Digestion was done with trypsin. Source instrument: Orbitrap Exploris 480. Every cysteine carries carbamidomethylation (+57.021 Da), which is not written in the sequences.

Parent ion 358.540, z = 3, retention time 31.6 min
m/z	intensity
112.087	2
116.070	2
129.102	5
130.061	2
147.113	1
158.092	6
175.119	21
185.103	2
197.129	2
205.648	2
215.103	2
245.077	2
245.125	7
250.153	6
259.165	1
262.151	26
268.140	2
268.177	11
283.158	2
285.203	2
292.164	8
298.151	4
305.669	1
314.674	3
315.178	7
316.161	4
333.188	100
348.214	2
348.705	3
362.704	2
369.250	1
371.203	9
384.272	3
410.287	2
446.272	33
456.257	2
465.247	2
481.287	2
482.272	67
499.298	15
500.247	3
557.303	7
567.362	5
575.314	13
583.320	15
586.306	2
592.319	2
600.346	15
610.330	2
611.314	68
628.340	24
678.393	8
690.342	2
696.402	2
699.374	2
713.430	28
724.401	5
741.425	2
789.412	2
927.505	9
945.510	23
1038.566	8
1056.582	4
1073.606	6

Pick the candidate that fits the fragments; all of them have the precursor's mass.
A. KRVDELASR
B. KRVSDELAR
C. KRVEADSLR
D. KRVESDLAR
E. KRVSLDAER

Candidate A, KRVDELASR.

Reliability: 99%
Fragment assignments: 175.12: y1 | 262.15: y2 | 333.19: y3 | 446.27: y4 | 575.31: y5 | 690.34: y6 | 789.41: y7 | 945.51: y8 | 285.20: b2 | 384.27: b3 | 499.30: b4 | 250.15: b4++ | 628.34: b5 | 314.67: b5++ | 741.43: b6 | 158.09: y1-NH3 | 245.13: y2-NH3 | 315.18: y3-H2O | 316.16: y3-NH3 | 557.30: y5-H2O | 927.51: y8-H2O | 268.18: b2-NH3 | 481.29: b4-H2O | 482.27: b4-NH3 | 610.33: b5-H2O | 611.31: b5-NH3 | 305.67: b5-H2O++ | 724.40: b6-NH3 | 362.70: b6-NH3++ | 600.35: a5 | 713.43: a6 | 1073.61: prec | 215.10: internal VD | 245.08: internal DE | 371.20: internal RVD | 500.25: internal RVDE | 112.09: immonium R-NH3